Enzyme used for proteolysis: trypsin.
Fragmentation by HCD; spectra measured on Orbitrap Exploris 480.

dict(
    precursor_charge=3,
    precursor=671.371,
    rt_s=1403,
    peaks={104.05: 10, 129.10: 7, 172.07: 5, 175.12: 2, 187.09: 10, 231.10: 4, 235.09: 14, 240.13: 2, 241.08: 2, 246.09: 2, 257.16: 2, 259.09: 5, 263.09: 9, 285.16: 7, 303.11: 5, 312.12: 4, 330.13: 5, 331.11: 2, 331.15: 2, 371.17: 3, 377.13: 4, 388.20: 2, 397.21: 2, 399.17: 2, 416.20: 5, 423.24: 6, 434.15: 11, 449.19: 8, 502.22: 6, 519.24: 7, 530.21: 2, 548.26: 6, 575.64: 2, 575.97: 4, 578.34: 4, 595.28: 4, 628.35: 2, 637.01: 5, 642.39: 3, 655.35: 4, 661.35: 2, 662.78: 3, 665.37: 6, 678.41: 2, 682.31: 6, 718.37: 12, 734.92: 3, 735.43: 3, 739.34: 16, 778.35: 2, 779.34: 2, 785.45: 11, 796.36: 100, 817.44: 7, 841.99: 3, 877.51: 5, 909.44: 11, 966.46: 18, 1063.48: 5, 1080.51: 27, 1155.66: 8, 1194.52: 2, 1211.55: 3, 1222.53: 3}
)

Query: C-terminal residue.
Arginine, i.e. R.

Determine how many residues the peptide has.
20 amino acid residues.

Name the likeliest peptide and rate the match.
EEALTNAKPLKVGLVGCGGR (confidence 99%)

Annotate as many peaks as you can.
m/z 718.37: y8
m/z 785.45: y16^2+
m/z 449.19: y5
m/z 1155.66: y12
m/z 817.44: y9
m/z 548.26: y6
m/z 665.37: p-18^3+
m/z 877.51: y18^2+
m/z 330.13: b3
m/z 259.09: b2
m/z 578.34: y12^2+
m/z 312.12: b3-18
m/z 231.10: a2
m/z 841.99: y17^2+
m/z 735.43: y15^2+ isotope
m/z 734.92: y15^2+
m/z 642.39: y13^2+
m/z 241.08: b2-18
m/z 661.35: y7
m/z 175.12: y1

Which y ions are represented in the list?
y1, y5, y6, y7, y8, y9, y12, y13, y15, y16, y17 and y18.

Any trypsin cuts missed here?
Yes: after K11 (1 in all).

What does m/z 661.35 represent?
m/z 661.35 is y7: the last 7 residues (LVGCGGR), charge 1+.